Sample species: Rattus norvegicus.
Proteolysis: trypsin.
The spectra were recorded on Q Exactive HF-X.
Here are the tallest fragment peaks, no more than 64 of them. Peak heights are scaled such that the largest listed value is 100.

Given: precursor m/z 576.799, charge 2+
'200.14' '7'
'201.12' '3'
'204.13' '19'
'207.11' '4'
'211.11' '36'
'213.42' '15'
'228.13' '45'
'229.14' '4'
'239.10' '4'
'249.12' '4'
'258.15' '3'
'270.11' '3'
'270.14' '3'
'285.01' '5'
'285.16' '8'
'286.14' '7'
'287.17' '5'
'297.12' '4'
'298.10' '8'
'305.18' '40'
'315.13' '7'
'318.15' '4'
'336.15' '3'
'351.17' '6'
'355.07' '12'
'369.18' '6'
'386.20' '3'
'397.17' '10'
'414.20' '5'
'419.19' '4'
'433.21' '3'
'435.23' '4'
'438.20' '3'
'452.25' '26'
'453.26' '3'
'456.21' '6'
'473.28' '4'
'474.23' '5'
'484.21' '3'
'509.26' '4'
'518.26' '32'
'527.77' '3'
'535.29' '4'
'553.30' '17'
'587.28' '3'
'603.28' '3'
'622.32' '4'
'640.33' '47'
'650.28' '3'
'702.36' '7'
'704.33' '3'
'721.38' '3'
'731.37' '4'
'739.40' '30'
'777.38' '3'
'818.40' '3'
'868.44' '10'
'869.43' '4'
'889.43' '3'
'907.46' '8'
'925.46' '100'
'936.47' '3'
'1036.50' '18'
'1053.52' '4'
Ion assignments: 200.14 is a2 | 211.11 is b2-17 | 228.13 is b2 | 285.16 is b3 | 286.14 is int GEV | 287.17 is y3-18 | 297.12 is int QGE-18 | 305.18 is y3 | 315.13 is int QGE | 386.20 is a4 | 397.17 is b4-17 | 414.20 is b4 | 435.23 is y4-17 | 452.25 is y4 | 518.26 is y10-18(2+) | 535.29 is y5-18 | 553.30 is y5 | 622.32 is y6-18 | 640.33 is y6 | 721.38 is y7-18 | 739.40 is y7 | 868.44 is y8 | 907.46 is y9-18 | 925.46 is y9 | 1036.50 is y10-17 | 1053.52 is y10
Peptide candidates:
* VQGEVSTFTGK (99%)
Modified residues: none
Calculated mass: 1151.5823 Da
Share of listed intensity explained: 73%
Source protein: Malectin (Mlec, Q5FVQ4)
Taxon: Rattus norvegicus
Observed mass: 1151.583 Da
Order not shown by the fragments: T9-K11